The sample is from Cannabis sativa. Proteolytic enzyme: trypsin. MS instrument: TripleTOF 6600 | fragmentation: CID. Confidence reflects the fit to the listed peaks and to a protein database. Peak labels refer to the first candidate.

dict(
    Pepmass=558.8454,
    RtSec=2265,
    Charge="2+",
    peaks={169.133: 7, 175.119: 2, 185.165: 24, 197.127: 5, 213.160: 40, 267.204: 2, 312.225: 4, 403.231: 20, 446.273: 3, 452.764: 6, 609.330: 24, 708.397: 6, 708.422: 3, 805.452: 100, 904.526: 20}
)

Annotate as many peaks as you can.
169.133 internal VP-CO; 175.119 y1+; 185.165 a2+; 197.127 internal VP; 213.160 b2+; 312.225 b3+; 403.231 y7++; 446.273 y4+; 452.764 y8++; 609.330 y5+; 708.397 y6+; 805.452 y7+; 904.526 y8+

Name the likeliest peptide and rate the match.
LVVPVYTAVR (99%)

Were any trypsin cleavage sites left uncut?
It has none.